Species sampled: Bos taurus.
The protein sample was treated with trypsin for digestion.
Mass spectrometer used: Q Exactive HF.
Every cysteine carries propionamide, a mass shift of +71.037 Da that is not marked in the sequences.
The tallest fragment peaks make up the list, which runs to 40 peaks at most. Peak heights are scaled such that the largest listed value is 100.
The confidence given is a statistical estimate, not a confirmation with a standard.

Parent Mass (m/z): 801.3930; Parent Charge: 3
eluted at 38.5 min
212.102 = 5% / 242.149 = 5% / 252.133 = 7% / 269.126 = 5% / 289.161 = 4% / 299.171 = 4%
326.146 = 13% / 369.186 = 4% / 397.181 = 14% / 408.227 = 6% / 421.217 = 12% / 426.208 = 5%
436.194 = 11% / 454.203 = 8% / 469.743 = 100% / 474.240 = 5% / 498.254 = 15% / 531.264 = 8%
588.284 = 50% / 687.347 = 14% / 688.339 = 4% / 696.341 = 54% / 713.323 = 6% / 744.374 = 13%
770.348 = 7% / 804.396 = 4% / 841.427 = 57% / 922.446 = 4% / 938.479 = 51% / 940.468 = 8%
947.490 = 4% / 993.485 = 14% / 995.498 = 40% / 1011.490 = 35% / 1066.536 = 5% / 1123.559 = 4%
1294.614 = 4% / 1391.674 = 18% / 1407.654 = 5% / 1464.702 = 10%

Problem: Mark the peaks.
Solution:
289.161 y3 +GGR
474.240 y6 +GGA
531.264 y7 +G
588.284 y8 +G
687.347 y9 +V
744.374 y10 +G
841.427 y11 +P
421.217 y11^2
938.479 y12 +P
469.743 y12^2
995.498 y13 +G
498.254 y13^2
1066.536 y14 +A
1123.559 y15 +G
1294.614 y18 +GGG
1391.674 y19 +P
696.341 y19^2
242.149 b3 +GAL
299.171 b4 +G
1011.490 b12
1407.654 b18
922.446 b11-18
947.490 b12-64
993.485 b12-18
212.102 int(GPG)
252.133 int(PGP)
269.126 int(PGGG)
326.146 int(PGGGG)
397.181 int(PGGGGA)

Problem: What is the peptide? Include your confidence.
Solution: GALGPGPATM[+15.9949]AAPGGGGAGPPGVGGGGAGGR (confidence 99%)

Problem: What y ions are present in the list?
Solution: y3, y6, y7, y8, y9, y10, y11, y12, y13, y14, y15, y18 and y19.

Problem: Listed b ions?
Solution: b3, b4, b12 and b18.